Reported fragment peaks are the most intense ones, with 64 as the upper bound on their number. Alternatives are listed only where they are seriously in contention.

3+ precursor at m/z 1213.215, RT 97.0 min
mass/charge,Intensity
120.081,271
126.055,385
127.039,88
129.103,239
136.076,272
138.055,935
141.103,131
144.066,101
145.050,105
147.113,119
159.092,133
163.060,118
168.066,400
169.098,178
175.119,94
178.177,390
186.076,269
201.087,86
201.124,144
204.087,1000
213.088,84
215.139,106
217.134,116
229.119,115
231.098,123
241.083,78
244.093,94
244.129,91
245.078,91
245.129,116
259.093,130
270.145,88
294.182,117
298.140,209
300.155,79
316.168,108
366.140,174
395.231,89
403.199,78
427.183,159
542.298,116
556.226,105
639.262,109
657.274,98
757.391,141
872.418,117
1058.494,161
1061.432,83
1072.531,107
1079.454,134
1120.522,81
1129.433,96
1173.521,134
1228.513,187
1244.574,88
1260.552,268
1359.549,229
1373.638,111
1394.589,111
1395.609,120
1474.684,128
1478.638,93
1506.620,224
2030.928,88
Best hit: EALKDEYDDLSDLTPAQ[Deamidated]Q[Deamidated]ETLSDWDSQFTFK
Confidence in the match: about even, 40%
Other candidates: EALKDEYDDLSDLTPAQ[Deamidated]QETLSDWDSQFTFK with an M+1 precursor - less likely, 25%; EALKDEYDDLSDLTPAQQ[Deamidated]ETLSDWDSQFTFK with an M+1 precursor - less likely, 20%; another sequence or form - less likely, 15%
Deamidation and a 13C precursor both add about 1 Da.
Fragment matches (first sequence):
| m/z | ion |
|---|---|
| 120.081 | imm(F) |
| 129.103 | y1-H2O+ |
| 136.076 | imm(Y) |
| 147.113 | y1+ |
| 159.092 | imm(W) |
| 201.087 | b2+ |
| 270.145 | b5-H2O++ |
| 294.182 | y2+ |
| 298.140 | PAQ[Deamidated] internal |
| 395.231 | y3+ |
| 427.183 | PAQ[Deamidated]Q[Deamidated] internal |
| 542.298 | y4+ |
| 556.226 | PAQ[Deamidated]Q[Deamidated]E internal |
| 657.274 | PAQ[Deamidated]Q[Deamidated]ET internal |
| 757.391 | y6+ |
| 872.418 | y7+ |
| 1058.494 | y8+ |
| 1061.432 | b9-H2O+ |
| 1079.454 | b9+ |
| 1173.521 | y9+ |
| 1260.552 | y10+ |
| 1373.638 | y11+ |
| 1394.589 | b12+ |
| 1474.684 | y12+ |

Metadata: Experimental condition: organism: Mus musculus; material: brain; treatment: sialidase. Proteins were subjected to digestion with trypsin. The instrument was Orbitrap Fusion Lumos, and the fragmentation method was HCD.